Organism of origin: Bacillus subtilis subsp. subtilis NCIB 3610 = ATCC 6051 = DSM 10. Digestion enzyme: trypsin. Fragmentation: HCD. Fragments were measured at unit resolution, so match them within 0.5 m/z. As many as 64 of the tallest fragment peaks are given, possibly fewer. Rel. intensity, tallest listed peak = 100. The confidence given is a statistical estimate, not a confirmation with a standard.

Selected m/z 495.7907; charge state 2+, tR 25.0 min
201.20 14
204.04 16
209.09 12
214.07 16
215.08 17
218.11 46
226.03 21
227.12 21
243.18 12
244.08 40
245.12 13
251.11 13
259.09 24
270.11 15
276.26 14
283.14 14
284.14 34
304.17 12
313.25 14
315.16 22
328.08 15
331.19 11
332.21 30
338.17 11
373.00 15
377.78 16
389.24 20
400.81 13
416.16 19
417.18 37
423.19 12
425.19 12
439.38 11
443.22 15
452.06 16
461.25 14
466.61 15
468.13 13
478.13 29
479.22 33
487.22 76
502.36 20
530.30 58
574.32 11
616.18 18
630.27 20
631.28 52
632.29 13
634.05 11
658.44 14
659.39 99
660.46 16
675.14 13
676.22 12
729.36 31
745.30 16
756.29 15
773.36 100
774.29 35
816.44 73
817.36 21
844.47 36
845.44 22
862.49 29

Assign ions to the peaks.
218.11 y2+; 332.21 y3+; 461.25 y4+; 574.32 y5+; 304.17 b2+; 417.18 b3+; 530.30 b4+; 659.39 b5+; 773.36 b6+; 844.47 b7+; 315.16 y3-NH3+; 443.22 y4-H2O+; 389.24 a3+; 487.22 parent-H2O++; 660.46 b5+ isotope; 774.29 b6+ isotope; 845.44 b7+ isotope

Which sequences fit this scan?
RFIIENAK
Reliability: 99%
Also possible: nothing close

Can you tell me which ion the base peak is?
That peak, m/z 773.36, is b6+: the first 6 residues (RFIIEN), charge 1+.

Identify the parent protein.
Aminodeoxychorismate lyase (pabC, P28821), residues 209 to 216.